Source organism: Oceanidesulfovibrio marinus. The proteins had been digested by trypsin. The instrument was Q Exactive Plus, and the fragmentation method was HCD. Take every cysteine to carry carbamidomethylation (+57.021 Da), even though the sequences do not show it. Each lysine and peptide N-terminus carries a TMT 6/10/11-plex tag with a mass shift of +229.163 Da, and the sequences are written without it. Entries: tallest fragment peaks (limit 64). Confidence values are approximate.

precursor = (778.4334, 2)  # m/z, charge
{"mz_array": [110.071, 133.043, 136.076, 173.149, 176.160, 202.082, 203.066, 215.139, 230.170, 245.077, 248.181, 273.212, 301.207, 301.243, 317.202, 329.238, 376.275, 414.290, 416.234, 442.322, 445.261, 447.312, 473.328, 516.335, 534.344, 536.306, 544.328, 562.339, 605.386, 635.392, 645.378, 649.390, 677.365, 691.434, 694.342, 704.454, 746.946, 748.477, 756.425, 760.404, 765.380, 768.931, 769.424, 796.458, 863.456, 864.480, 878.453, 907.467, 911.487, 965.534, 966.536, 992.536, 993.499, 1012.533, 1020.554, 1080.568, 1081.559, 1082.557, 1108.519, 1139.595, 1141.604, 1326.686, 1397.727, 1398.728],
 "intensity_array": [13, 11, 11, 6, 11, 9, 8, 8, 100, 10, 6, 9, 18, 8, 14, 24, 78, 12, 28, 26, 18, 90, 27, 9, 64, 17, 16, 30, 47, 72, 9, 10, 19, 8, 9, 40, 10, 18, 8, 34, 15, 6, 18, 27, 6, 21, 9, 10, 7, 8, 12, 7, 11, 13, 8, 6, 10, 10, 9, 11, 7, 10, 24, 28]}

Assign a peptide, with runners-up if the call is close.
SQVTDFLCK (99%)

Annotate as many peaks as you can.
230.170 cleaved tag; 376.275 y1; 760.404 b5; 796.458 y4; 769.424 p-18(2+); 445.261 b2; 536.306 y2; 544.328 b3; 317.202 b1; 1012.533 y6; 133.043 C(cam) immonium; 649.390 y3; 907.467 b6; 516.335 a3; 645.378 b4; 1020.554 b7; 911.487 y5